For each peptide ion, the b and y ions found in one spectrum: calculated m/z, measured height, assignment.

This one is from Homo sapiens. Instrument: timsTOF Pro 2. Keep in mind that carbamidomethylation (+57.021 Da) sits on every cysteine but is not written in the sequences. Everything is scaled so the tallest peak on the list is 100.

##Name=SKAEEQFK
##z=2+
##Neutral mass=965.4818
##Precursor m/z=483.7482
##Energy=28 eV
m/z,Intensity,assignment
287.171,9.4,b3
294.181,20.9,y2
416.214,13.0,b4
545.257,12.4,b5
551.282,10.2,y4
673.315,25.6,b6
680.325,35.8,y5
751.362,100.0,y6
820.384,12.4,b7
879.457,6.6,y7
END

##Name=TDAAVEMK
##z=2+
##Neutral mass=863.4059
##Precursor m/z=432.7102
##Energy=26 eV
m/z,Intensity,assignment
217.082,2.6,b2
278.153,12.0,y2
288.119,8.3,b3
359.156,6.0,b4
407.196,23.0,y3
458.225,4.0,b5
506.264,30.4,y4
577.301,25.8,y5
587.267,4.6,b6
648.339,100.0,y6
763.365,39.9,y7
END

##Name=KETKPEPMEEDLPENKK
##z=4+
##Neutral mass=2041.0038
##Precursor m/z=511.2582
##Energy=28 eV
m/z,Intensity,assignment
308.177,20.1,y5^2
357.195,10.2,b6^2
359.193,7.5,b3
364.719,10.2,y6^2
389.251,10.1,y3
471.242,11.3,b8^2
486.753,10.4,y8^2
487.287,14.7,b4
518.293,17.9,y4
535.763,19.8,b9^2
551.275,7.1,y9^2
584.340,6.1,b5
600.284,25.1,b10^2
615.346,100.0,y5
616.795,11.6,y10^2
657.798,65.5,b11^2
665.321,10.2,y11^2
713.383,16.6,b6
714.340,8.9,b12^2
728.430,5.9,y6
778.369,7.2,y13^2
810.436,4.6,b7
842.417,8.5,y14^2
843.457,13.6,y7
941.476,8.1,b8
972.500,3.3,y8
1101.542,4.4,y9
1199.561,3.3,b10
1314.588,4.6,b11
1427.672,9.6,b12
END